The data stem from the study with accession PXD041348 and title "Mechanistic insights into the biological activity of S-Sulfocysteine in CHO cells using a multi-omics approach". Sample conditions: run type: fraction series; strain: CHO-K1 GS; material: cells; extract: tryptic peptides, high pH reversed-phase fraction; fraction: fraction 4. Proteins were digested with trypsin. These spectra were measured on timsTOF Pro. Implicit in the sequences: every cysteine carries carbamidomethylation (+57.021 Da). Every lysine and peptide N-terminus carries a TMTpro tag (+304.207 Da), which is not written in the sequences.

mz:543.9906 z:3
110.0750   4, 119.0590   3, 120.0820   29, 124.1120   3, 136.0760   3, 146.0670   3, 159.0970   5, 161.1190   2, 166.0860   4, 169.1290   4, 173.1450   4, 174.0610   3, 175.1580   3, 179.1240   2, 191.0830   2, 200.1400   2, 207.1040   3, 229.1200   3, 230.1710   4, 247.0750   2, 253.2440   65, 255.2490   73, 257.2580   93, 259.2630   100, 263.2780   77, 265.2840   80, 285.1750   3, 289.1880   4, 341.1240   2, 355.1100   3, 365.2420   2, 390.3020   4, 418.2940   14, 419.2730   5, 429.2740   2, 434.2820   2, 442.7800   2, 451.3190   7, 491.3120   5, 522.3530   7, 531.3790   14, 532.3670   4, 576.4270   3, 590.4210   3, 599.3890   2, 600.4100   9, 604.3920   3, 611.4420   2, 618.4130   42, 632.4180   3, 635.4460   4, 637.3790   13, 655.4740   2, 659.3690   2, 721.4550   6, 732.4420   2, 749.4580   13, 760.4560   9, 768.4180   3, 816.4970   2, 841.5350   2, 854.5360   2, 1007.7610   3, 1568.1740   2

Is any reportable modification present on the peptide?
No, there is none to report.

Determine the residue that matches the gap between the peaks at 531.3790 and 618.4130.
A difference of 87.0340 is observed; it matches serine (S), residue mass 87.0320.

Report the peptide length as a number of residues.
Length: 9 residues.

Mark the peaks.
390.3020 (a1), 418.2940 (b1), 451.3190 (y1), 522.3530 (y2), 531.3790 (b2), 590.4210 (a3), 618.4130 (b3), 637.3790 (y3), 721.4550 (a4), 749.4580 (b4), 768.4180 (y4)

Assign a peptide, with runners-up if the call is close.
  LLSMLMDAK (confidence 0.99)

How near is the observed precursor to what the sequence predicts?
Calculated m/z 543.9903 implies an error of +0.6 ppm.

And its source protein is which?
Rho GTPase-activating protein 10 (Arhgap10, A0A8C2M883), residues 429 to 437; it is shared, with other genes numbering 1.

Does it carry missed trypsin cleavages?
No missed sites.

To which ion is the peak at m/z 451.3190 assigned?
At m/z 451.3190: y1, corresponding to the last residue (K), charge 1+.